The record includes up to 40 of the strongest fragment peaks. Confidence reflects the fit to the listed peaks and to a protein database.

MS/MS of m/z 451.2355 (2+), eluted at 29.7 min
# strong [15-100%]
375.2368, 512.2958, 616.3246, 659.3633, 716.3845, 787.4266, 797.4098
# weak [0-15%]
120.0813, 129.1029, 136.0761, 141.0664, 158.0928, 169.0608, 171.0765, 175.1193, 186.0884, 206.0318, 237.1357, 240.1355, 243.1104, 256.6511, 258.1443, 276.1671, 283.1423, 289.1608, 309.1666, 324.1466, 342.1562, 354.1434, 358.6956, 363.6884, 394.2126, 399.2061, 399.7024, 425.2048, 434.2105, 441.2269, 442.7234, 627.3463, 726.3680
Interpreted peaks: 175.12 is y1 +R, 276.17 is y2 +T, 375.24 is y3 +V, 512.30 is y4 +H, 256.65 is y4(2+), 659.36 is y5 +F, 716.38 is y6 +G, 358.70 is y6(2+), 787.43 is y7 +A, 394.21 is y7(2+), 186.09 is b2 +NA, 243.11 is b3 +G, 169.06 is b2-17, 158.09 is a2, 442.72 is parent-17(2+), 237.14 is internal HV, 342.16 is internal GFH, 441.23 is internal GFHV, 120.08 is F immonium
Candidate peptides:
1. NAGFHVTR (0.99)
Modified residues: none
Monoisotopic mass: 900.4566 Da
Matched intensity: 69%
Bonds covered: 7 of 7
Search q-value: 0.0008
Protein: Fibrillin-1 (FBN1, P35555)
Location: 558-565
Taxon: Homo sapiens
Precursor neutral mass: 900.456 Da
Peptide ends: one end was not made by the enzyme

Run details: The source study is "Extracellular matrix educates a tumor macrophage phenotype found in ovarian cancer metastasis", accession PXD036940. The sample material stems from Homo sapiens. Decellularized tissue sections; ECM enriched, solubilized in 8 M urea, reduced, alkylated, Lys-C and trypsin digested; label-free nanoUPLC-MS/MS (Orbitrap), Mascot search. Sample conditions: clinical group: ovarian cancer metastasis; extract: ECM enrichment, urea solubilization, trypsin digest. Proteins were cut into peptides with trypsin. The spectra were recorded on Q Exactive.